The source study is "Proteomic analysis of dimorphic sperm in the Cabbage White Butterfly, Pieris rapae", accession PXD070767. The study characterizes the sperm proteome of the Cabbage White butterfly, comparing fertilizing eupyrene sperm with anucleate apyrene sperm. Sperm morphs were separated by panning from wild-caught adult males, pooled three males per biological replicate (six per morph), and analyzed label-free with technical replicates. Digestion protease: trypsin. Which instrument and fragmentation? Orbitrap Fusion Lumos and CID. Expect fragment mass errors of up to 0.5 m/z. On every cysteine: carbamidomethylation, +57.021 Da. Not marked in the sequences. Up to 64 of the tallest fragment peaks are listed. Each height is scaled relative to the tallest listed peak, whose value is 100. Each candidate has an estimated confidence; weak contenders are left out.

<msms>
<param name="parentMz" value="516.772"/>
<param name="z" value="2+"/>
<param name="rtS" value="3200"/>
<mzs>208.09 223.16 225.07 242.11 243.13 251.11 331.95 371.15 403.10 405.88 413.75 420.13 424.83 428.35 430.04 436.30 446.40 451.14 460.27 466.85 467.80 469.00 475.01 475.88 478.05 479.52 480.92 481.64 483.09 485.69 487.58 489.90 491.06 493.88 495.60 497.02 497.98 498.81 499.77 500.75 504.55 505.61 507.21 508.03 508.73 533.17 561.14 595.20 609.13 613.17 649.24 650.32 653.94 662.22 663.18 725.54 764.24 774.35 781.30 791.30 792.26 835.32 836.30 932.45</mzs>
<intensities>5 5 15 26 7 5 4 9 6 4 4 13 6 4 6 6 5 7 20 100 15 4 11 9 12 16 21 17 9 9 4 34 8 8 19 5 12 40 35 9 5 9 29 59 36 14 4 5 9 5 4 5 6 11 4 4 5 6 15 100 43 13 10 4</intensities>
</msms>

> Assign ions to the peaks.
420.13  y3 +CLK
533.17  y4 +I
662.22  y5 +E
791.30  y6 +E
460.27  y7^2+ +Q
371.15  b3 +LQE
613.17  b5 +EI
403.10  y3-NH3
774.35  y6-NH3
225.07  b2-NH3
483.09  b4-NH3
595.20  b5-H2O
242.11  b2 or y2-H2O
508.03  precursor-H2O^2+
508.73  precursor-NH3^2+
663.18  y5 13C
792.26  y6 13C

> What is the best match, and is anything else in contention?
* LQEEICLK: firm

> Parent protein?
Metalloendopeptidase (PIBRA_LOCUS9446, A0A9P0TKE3, Pieris brassicae), residues 228 to 235; the same sequence is also encoded elsewhere (other genes: 1).

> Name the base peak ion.
The peak at m/z 791.30 is assigned to y6, which represents the last 6 residues (EEICLK), charge 1+.

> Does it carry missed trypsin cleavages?
No missed cleavages.